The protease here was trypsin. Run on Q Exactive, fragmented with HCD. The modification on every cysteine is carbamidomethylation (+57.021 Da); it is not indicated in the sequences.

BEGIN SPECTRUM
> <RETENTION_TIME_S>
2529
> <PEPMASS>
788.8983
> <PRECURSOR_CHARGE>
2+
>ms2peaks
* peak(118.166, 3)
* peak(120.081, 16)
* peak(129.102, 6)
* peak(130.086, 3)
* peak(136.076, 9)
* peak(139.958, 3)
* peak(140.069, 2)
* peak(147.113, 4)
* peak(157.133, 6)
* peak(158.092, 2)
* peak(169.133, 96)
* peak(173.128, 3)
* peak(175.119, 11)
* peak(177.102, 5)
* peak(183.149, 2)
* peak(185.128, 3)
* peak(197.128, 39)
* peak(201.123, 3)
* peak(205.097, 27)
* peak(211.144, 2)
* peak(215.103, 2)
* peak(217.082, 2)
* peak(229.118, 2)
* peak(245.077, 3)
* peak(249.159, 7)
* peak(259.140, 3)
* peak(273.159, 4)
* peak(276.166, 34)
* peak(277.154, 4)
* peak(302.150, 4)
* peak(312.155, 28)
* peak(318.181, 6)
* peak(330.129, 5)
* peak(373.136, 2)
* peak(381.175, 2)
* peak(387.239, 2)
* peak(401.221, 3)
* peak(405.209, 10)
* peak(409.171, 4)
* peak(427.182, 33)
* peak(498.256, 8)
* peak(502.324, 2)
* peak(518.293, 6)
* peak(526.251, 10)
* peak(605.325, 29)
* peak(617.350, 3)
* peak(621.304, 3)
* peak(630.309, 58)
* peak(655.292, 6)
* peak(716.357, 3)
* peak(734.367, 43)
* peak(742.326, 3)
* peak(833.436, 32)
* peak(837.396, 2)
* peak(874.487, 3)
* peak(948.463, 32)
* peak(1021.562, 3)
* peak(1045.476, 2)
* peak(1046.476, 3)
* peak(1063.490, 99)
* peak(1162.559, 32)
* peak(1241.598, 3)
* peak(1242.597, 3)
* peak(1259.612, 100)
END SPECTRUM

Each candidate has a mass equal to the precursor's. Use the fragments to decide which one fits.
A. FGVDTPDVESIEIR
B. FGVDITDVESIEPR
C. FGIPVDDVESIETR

FGIPVDDVESIETR, choice C. The b and y ions that match come to 3 for A, 4 for B and 14 for C.

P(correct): 0.99
Interpreted peaks:
- F immonium, 120.081
- y1-NH3, 158.092
- PV-CO internal, 169.133
- SI-CO internal, 173.128
- y1, 175.119
- a2, 177.102
- IP-CO internal, 183.149
- PV internal, 197.128
- SI internal, 201.123
- b2, 205.097
- IP internal, 211.144
- VD internal, 215.103
- ES internal, 217.082
- VE internal, 229.118
- y2-NH3, 259.140
- y2, 276.166
- PVD internal, 312.155
- b3, 318.181
- VDD internal, 330.129
- y3, 405.209
- PVDD internal, 427.182
- y4, 518.293
- PVDDV internal, 526.251
- y5, 605.325
- y11-H2O++, 621.304
- y11++, 630.309
- PVDDVE internal, 655.292
- y6-H2O, 716.357
- y6, 734.367
- y7, 833.436
- y8, 948.463
- y9-H2O, 1045.476
- y9-H2O M+1, 1046.476
- y9, 1063.490
- y10, 1162.559
- y11-H2O, 1241.598
- y11-H2O M+1, 1242.597
- y11, 1259.612